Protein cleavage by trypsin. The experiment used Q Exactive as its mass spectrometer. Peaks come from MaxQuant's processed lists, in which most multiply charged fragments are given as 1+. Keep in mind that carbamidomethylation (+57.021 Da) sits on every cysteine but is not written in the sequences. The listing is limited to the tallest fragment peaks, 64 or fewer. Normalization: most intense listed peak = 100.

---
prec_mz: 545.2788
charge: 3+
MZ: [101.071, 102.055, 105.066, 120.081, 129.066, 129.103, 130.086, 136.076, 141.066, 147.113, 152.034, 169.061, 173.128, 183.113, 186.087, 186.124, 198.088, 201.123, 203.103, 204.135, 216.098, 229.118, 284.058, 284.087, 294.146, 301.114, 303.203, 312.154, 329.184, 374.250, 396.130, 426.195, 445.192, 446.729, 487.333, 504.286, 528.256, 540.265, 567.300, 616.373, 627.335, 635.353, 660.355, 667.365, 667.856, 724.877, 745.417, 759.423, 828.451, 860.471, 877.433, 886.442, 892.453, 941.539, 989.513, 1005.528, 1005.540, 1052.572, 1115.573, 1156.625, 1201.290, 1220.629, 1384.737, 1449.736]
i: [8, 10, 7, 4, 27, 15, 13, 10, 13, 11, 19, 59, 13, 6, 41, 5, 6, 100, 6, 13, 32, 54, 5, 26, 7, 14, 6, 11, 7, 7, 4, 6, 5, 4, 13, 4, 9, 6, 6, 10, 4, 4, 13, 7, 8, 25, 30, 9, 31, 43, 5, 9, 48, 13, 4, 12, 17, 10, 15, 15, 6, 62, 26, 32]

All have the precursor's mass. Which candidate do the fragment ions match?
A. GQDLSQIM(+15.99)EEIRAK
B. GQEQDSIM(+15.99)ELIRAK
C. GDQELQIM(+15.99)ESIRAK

Best fit: A
Per candidate, the matched b and y ions number 14 for A, 6 for B and 5 for C.

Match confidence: 0.99
Matched peaks:
  147.113 y1
  374.250 y3
  487.333 y4
  616.373 y5
  745.417 y6
  892.453 y7
  446.729 y7²⁺
  1005.540 y8
  567.300 y9²⁺
  1220.629 y10
  667.365 y11²⁺
  724.877 y12²⁺
  186.087 b2
  301.114 b3
  129.103 y1-H2O
  130.086 y1-NH3
  201.123 y2-NH3
  828.451 y7-CH4SO
  941.539 y8-CH4SO
  1115.573 y9-H2O
  1156.625 y10-CH4SO
  1384.737 y12-CH4SO
  169.061 b2-NH3
  284.087 b3-NH3
  198.088 internal-SQ-H2O
  216.098 internal-SQ
  229.118 internal-DL
  329.184 internal-LSQ
  101.071 immonium Q
  102.055 immonium E